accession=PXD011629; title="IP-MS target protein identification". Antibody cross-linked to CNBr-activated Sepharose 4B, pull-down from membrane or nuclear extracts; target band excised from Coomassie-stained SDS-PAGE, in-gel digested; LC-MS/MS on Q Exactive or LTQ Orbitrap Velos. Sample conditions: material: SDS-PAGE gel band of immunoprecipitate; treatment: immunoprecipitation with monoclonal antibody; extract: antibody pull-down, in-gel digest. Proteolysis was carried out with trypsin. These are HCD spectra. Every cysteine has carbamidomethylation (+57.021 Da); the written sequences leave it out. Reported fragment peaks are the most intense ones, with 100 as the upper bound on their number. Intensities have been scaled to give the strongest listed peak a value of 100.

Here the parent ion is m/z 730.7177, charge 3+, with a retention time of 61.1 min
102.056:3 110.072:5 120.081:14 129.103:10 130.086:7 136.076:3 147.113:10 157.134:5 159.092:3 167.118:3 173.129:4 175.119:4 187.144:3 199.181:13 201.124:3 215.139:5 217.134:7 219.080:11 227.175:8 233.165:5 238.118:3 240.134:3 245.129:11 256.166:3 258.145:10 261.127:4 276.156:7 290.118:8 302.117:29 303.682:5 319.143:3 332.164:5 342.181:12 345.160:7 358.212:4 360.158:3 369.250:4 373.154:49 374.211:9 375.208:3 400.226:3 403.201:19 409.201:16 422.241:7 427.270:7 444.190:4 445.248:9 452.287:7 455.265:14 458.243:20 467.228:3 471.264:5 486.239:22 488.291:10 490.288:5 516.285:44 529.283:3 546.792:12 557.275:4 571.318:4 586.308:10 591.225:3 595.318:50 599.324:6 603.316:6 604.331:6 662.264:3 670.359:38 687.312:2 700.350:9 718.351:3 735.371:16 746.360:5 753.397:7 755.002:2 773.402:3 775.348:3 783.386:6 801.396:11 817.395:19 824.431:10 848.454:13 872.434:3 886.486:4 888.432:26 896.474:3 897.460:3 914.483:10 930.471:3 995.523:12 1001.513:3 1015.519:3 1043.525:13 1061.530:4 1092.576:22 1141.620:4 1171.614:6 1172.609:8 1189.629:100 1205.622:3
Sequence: ILM[Oxidation]AAPGM[Oxidation]AIPPFIMNTLEK (firm)
Molecular formula: C99H164N22O27S3; Monoisotopic mass: 2189.1298 Da; Precursor mass error: +0.7 ppm; Explained intensity: 75%; Bond coverage: 16 of 19; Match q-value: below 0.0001; Source protein: Sideroflexin-1 (SFXN1, Q9H9B4); Position in protein: 234-253; Protein's organism: Homo sapiens; Residues the ladder does not order: P6-G7, T17-L18
Ion assignments: y1 (147.113), y2 (276.156), y4 (490.288), y5 (604.331), y6 (735.371), y7 (848.454), y8 (995.523), y9 (1092.576), y9^2 (546.792), y10 (1189.629), y10^2 (595.318), b2 (227.175), b3 (374.211), b4 (445.248), b5 (516.285), b7 (670.359), b8 (817.395), b9 (888.432), b10 (1001.513), y1-18 (129.103), y1-17 (130.086), y2-18 (258.145), y6-17 (718.351), y10-18 (1171.614), y10-17 (1172.609), y10-18^2 (586.308), b5-64 (452.287), b8-64 (753.397), b9-64 (824.431), a2 (199.181), a5 (488.291), int TL-28 (187.144), int TL (215.139), int PF-28 (217.134), int M[Oxidation]A (219.080), int AAP (240.134), int PF (245.129), int LM[Oxidation] (261.127), int M[Oxidation]AA (290.118), int PGM[Oxidation] (302.117), int LM[Oxidation]A (332.164), int PPF (342.181), int PFI (358.212), int APGM[Oxidation] (373.154), int LM[Oxidation]AA (403.201), int IPPF (455.265), int PGM[Oxidation]AI (486.239), int PPFIMN (700.350), imm(E) (102.056), imm(F) (120.081)